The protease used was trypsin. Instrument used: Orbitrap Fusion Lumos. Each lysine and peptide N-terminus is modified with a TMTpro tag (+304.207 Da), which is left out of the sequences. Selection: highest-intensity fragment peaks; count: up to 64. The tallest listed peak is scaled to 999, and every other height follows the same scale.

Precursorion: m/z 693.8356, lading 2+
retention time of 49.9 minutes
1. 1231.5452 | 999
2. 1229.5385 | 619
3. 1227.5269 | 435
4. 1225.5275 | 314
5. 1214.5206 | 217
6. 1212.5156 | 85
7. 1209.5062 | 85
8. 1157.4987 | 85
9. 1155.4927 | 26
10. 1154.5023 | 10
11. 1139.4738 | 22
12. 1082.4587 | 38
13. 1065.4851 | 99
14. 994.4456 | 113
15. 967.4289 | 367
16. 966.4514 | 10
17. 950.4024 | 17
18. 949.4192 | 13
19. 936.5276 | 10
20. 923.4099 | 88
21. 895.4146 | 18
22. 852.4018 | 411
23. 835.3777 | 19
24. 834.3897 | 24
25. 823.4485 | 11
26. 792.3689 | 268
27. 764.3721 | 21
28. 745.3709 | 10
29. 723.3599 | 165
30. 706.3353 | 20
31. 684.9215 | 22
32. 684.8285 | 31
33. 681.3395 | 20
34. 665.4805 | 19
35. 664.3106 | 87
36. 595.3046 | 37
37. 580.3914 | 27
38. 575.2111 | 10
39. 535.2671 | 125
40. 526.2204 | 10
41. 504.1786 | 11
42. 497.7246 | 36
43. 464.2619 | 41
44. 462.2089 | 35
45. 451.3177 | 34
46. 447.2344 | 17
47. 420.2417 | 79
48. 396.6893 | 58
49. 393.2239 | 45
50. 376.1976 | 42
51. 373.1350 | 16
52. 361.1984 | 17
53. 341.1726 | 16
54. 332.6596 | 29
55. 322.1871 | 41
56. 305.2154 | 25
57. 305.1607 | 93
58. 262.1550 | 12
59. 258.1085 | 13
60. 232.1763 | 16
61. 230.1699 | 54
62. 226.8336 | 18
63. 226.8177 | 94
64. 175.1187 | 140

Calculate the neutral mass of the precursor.
1385.657 Da. Working: subtract the proton mass 1.00728 from the m/z, then multiply by 2.

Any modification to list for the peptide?
Modifications to report: none.

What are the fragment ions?
175.12 [y1]; 322.19 [y2]; 393.22 [y3]; 464.26 [y4]; 595.30 [y5]; 723.36 [y6]; 852.40 [y7]; 967.43 [y8]; 420.24 [b1]; 535.27 [b2]; 664.31 [b3]; 792.37 [b4]; 923.41 [b5]; 994.45 [b6]; 1065.49 [b7]; 305.16 [y2-NH3]; 376.20 [y3-NH3]; 447.23 [y4-NH3]; 706.34 [y6-NH3]; 834.39 [y7-H2O]; 835.38 [y7-NH3]; 949.42 [y8-H2O]; 950.40 [y8-NH3]; 764.37 [a4]; 895.41 [a5]; 966.45 [a6]; 684.83 [precursor-H2O^2]; 373.14 [internal DEQ]; 504.18 [internal DEQM]; 305.22 [tag ion]

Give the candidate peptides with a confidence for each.
DDEQMAAFR [99%]

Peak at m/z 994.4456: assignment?
m/z 994.4456 is b6: the first 6 residues (DDEQMA), charge 1+.

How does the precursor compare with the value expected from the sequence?
Calculated m/z 693.8358 implies an error of -0.3 ppm.